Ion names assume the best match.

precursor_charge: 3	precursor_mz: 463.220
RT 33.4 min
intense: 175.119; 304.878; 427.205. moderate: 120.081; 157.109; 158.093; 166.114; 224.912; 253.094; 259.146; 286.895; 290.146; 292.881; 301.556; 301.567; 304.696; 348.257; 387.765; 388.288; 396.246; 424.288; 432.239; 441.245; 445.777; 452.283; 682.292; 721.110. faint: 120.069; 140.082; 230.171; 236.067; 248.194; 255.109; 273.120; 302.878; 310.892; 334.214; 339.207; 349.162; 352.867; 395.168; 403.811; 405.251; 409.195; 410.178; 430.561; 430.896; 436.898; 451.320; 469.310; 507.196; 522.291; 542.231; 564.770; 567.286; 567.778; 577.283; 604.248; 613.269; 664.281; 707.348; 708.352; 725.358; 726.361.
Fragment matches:
120.081  Imm-F
157.109  y1-H2O
158.093  y1-NH3
175.119  y1
253.094  internal-DH
273.120  y2-NH3
290.146  y2
304.696  b2(2+)
339.207  b3-H3PO4(2+)
409.195  y3-H2O
410.178  y3-NH3
424.288  a1
427.205  y3
430.561  prec-H3PO4(3+)
430.896  prec-H3PO4(3+) isotope
432.239  b5-H3PO4(2+)
452.283  b1
542.231  y4
613.269  y5
682.292  y6-H3PO4
Shortlist:
1) (tmtpro)-FRS(ph)ADHDR | 99%
Mods: a TMTpro tag on the N-terminus and phosphorylation on S3
Molecular formula: C49[13C]7H88N17[15N]2O20P
Intensity explained: 50%
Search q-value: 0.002
Source protein: Ras/Rap GTPase-activating protein SynGAP (Syngap1, F6SEU4)
Location: 163-170
Species: Mus musculus

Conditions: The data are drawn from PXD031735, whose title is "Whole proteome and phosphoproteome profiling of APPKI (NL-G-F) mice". The biological material was derived from Mus musculus. Conditions of this sample: material: brain. Digestion enzyme: trypsin. Instrument used: Q Exactive HF. Fragmentation used: HCD.